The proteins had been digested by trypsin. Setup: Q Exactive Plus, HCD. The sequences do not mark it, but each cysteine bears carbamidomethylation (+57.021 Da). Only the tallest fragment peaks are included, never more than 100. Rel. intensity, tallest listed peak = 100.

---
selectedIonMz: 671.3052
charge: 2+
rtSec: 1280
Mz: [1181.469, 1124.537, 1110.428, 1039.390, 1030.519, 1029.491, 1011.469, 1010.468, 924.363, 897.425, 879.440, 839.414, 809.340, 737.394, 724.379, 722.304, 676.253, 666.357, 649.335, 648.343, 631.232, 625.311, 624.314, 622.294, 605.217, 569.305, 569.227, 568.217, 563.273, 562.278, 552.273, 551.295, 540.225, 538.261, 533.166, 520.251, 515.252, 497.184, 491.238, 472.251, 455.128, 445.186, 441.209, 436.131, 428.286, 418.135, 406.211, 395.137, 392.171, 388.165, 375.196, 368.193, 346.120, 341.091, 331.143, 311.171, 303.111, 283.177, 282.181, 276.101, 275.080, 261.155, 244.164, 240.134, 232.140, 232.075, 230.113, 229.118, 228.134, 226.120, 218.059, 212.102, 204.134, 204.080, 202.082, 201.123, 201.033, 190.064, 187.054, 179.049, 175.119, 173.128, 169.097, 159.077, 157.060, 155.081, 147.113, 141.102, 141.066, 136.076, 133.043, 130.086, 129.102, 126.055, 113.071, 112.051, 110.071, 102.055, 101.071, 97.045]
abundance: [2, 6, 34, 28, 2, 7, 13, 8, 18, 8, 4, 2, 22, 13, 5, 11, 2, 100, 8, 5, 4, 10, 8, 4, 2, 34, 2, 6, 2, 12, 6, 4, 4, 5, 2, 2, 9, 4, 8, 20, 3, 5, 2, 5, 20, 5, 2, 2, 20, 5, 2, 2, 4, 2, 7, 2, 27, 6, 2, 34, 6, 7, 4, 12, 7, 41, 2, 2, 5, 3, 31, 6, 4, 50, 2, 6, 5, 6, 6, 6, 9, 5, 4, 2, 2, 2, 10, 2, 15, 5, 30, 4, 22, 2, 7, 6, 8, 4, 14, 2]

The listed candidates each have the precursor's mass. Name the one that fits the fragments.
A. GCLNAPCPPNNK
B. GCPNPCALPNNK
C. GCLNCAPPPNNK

Choice C (GCLNCAPPPNNK). A count of matched b and y ions gives 11 for A, 6 for B and 14 for C.

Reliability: confident, 99%
Labelled peaks: y1-H2O = 129.10, y1-NH3 = 130.09, Imm-C(cam) = 133.04, y1 = 147.11, a2 = 190.06, b2 = 218.06, y2 = 261.16, b3 = 331.14, internal NCA = 346.12, y3 = 375.20, internal CLN = 388.17, internal PPPN = 406.21, b4 = 445.19, y4 = 472.25, internal PPPNN = 520.25, y5-NH3 = 552.27, y5 = 569.31, b5 = 605.22, y6-NH3 = 649.34, y6 = 666.36, b6 = 676.25, y7 = 737.39, y8 = 897.43, y9 = 1011.47